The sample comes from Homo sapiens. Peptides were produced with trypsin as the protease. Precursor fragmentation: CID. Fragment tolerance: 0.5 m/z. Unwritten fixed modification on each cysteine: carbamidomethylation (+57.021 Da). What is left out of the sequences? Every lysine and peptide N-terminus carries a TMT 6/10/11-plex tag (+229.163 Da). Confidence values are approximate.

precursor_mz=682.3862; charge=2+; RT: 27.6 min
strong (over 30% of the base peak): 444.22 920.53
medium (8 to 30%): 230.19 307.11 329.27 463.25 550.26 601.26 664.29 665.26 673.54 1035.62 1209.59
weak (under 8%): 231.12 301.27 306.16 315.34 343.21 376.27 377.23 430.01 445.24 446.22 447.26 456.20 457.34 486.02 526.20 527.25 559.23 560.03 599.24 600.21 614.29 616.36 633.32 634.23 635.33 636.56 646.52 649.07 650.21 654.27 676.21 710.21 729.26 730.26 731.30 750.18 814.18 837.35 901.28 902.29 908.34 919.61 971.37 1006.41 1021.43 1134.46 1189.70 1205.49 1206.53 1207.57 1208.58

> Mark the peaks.
376.27 is y1 +K; 463.25 is y2 +S; 550.26 is y3 +S; 920.53 is y6 +PLC; 1035.62 is y7 +D; 329.27 is b1 +V; 444.22 is b2 +D; 301.27 is a1; 673.54 is p-H2O^2; 377.23 is y1 iso1

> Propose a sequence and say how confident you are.
1. VDPLCSSK, probability 99%

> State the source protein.
G protein-regulated inducer of neurite outgrowth 1 (GPRIN1, Q7Z2K8), residues 217 to 224.

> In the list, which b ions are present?
b1 and b2.

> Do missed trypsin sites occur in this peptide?
None.